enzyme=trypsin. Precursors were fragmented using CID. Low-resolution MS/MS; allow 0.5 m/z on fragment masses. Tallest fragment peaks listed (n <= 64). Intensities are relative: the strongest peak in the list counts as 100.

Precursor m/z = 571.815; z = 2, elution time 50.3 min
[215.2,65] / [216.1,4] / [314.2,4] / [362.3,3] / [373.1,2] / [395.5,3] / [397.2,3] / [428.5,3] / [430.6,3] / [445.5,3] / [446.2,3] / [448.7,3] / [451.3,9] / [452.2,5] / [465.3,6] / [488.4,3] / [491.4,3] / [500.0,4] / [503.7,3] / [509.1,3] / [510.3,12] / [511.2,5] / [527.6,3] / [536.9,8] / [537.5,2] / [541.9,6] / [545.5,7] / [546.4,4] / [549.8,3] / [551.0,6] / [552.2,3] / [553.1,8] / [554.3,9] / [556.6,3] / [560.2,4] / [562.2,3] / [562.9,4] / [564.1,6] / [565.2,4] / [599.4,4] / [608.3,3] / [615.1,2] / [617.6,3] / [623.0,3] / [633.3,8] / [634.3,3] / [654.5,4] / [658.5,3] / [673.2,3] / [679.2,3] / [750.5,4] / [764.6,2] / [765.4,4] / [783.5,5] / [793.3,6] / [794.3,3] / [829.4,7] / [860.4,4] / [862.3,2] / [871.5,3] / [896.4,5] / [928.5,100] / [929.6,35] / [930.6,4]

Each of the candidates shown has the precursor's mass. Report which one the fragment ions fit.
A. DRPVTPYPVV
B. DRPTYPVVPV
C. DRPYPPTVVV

B.

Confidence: 98%
Marked peaks:
215.2  y2
314.2  y3
510.3  y5
511.2  y5+i
633.3  b5
634.3  b5+i
829.4  b7
871.5  y8
928.5  b8
929.6  b8+i